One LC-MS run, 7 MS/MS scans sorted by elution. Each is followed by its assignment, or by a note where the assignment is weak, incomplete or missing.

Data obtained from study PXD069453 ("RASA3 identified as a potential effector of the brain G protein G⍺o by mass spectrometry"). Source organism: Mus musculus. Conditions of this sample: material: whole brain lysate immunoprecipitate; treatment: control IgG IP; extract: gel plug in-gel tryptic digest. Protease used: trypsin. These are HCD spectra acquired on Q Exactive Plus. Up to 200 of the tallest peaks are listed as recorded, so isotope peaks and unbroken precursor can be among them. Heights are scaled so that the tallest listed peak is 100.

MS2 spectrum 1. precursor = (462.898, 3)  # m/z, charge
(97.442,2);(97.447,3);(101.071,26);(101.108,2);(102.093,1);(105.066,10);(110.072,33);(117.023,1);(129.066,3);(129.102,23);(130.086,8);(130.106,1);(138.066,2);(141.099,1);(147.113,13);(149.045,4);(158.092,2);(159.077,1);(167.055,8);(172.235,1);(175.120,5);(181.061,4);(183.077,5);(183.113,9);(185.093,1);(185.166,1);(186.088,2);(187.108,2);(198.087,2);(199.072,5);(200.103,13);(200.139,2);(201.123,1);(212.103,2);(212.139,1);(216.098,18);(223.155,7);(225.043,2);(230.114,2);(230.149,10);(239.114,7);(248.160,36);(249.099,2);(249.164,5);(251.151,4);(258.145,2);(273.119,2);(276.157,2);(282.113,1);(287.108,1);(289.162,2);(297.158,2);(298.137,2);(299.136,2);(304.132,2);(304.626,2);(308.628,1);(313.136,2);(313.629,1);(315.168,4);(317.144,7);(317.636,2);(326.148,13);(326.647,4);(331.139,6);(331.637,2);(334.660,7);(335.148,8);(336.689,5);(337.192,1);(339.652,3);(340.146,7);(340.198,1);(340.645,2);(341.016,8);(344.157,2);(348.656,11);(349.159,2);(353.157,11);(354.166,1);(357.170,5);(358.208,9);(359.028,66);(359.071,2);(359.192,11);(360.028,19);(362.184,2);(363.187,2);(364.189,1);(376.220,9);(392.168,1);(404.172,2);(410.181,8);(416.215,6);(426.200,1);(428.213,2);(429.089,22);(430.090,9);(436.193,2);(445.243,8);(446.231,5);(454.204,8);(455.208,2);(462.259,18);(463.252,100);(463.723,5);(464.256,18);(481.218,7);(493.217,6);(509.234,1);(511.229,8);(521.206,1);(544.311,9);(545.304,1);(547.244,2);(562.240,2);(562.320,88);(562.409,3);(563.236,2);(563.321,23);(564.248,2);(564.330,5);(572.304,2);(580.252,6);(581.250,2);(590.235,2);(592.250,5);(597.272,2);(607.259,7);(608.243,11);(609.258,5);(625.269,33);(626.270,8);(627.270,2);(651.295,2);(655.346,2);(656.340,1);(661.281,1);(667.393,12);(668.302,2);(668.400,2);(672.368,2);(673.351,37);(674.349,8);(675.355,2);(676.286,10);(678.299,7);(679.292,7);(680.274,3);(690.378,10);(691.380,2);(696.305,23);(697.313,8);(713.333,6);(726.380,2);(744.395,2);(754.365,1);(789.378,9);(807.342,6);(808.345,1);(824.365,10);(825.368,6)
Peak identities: no assignments
Rank 1: none found

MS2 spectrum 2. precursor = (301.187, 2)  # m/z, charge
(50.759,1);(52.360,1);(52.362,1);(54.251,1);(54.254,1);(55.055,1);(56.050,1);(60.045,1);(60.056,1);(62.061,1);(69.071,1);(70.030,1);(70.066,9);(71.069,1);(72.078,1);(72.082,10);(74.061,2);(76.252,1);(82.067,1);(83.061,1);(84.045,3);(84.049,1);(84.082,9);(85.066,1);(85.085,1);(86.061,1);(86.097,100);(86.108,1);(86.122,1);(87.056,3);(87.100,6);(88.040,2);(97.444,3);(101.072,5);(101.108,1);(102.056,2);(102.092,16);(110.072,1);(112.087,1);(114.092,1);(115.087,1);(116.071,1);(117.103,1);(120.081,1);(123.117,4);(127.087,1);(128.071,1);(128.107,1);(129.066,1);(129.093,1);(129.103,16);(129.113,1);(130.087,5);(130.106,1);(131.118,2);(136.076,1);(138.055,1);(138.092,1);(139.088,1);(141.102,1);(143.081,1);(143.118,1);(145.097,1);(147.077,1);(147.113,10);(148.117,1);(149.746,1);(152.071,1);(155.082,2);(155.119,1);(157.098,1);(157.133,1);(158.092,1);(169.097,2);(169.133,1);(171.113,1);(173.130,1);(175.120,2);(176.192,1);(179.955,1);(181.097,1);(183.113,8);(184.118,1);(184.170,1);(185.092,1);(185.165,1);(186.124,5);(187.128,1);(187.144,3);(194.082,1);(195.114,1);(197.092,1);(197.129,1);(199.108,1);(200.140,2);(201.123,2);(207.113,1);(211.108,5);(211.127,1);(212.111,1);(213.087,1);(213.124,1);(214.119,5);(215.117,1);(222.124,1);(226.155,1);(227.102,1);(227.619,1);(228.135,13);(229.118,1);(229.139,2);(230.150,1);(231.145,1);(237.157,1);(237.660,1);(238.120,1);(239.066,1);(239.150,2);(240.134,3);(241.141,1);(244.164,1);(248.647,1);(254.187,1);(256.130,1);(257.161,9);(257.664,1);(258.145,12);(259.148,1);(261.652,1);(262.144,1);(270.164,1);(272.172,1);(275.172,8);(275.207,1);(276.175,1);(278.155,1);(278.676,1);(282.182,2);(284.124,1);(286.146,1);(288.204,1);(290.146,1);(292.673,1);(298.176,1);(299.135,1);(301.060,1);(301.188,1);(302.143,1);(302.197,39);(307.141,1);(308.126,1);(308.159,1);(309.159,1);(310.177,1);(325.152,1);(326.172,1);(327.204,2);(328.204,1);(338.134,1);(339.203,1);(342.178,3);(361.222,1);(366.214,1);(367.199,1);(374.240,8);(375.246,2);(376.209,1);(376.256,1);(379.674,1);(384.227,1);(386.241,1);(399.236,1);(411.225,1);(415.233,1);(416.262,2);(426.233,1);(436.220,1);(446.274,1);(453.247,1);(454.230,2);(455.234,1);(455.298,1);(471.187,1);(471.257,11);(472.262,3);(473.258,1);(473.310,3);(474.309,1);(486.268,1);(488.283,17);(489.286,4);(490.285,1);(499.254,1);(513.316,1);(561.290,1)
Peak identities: no assignments
Rank 1: no reliable match

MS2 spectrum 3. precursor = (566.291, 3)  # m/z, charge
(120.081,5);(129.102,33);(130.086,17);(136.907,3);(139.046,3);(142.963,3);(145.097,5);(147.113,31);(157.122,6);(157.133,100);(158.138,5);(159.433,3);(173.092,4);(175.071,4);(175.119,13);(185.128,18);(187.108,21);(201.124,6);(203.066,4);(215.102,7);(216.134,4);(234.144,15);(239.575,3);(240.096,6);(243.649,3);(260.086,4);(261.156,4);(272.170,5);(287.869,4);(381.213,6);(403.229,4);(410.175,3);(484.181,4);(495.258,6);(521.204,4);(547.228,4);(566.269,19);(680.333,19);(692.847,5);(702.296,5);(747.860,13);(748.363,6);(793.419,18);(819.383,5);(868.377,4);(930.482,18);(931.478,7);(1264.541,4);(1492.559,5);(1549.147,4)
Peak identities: no assignments
Rank 1: no confident match

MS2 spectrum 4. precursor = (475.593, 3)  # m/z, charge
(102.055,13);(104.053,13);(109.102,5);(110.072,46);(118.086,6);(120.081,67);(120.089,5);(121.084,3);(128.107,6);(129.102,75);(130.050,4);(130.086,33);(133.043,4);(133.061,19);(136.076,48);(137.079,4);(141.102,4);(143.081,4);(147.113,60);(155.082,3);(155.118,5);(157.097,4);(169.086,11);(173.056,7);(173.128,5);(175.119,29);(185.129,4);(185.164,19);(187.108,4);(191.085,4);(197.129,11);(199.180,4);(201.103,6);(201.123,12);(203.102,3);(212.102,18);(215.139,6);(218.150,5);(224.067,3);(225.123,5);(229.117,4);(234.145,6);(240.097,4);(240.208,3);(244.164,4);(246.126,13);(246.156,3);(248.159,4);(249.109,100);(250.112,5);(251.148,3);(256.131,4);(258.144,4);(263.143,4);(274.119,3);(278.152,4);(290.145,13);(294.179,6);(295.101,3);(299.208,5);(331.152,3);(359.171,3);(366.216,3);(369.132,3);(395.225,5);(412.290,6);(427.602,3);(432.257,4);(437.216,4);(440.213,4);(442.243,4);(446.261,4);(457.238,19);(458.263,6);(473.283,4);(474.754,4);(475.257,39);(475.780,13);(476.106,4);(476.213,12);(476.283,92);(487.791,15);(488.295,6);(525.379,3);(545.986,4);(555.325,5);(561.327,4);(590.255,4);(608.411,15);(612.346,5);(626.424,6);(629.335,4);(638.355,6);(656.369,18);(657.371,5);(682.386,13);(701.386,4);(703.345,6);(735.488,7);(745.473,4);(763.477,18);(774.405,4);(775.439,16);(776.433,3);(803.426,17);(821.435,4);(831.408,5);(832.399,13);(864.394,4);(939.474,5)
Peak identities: no assignments
Rank 1: no confident match

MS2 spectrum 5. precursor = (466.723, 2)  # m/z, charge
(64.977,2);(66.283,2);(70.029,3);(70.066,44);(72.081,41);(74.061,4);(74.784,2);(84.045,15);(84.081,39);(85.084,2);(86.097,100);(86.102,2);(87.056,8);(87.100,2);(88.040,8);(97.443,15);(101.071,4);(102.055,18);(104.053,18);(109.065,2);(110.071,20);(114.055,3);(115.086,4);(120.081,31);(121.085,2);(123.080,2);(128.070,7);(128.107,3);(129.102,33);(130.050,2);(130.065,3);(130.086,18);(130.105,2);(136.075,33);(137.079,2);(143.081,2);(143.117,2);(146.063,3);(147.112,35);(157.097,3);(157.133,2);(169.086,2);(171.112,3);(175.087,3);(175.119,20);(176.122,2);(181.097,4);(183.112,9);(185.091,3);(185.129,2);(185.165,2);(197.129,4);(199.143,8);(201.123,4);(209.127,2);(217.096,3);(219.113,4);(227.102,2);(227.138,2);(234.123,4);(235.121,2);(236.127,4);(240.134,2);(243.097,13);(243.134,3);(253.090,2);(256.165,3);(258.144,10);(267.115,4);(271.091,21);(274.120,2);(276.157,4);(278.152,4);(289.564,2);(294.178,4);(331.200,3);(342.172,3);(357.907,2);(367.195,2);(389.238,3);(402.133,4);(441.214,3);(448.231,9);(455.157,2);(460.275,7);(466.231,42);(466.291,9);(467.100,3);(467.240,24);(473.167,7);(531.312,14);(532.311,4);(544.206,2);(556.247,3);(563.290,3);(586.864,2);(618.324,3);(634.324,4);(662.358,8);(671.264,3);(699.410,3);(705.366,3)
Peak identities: no assignments
Rank 1: not identified

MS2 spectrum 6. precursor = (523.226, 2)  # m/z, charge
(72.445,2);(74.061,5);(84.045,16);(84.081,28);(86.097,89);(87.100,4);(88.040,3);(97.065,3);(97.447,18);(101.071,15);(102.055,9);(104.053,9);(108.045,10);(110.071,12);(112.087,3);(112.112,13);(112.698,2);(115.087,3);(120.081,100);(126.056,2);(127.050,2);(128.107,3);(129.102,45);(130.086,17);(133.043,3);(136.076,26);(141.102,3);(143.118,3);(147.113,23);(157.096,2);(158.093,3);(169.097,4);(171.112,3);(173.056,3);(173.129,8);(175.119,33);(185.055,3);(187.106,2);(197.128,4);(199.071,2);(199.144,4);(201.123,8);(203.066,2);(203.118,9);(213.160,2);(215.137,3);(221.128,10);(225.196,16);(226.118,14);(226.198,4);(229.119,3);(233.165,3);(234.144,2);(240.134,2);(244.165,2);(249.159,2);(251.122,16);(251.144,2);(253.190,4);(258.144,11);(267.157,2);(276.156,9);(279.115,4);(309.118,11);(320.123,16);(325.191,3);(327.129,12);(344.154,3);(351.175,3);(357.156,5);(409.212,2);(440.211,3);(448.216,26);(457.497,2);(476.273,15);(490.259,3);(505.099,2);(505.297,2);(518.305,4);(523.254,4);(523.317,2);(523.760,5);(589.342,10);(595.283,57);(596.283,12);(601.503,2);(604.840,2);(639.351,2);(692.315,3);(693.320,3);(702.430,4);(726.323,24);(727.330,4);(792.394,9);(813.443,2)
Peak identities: 175.119 -> y1+, 448.216 -> y4+, 595.283 -> y5+, 726.323 -> y6+, 173.056 -> b2+, 320.123 -> b3+, 158.093 -> y1-NH3+, 344.154 -> y3-NH3+, 88.040 -> Imm-D, 104.053 -> Imm-M, 112.087 -> Imm-R-NH3, 120.081 -> Imm-F, 596.283 -> y5+ isotope, 727.330 -> y6+ isotope
Rank 1: GDFMFSADR 65%; else anything else 35%

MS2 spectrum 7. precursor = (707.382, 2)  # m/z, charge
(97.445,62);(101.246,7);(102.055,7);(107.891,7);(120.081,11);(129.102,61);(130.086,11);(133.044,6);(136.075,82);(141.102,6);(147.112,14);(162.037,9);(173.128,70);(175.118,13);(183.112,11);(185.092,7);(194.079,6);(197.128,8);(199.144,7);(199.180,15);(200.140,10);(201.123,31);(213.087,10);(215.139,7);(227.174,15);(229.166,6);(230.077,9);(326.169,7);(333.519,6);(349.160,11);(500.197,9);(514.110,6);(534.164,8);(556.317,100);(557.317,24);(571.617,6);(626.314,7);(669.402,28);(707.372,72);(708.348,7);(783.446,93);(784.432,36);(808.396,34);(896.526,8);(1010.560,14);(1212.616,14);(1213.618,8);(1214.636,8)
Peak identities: no assignments
Rank 1: unknown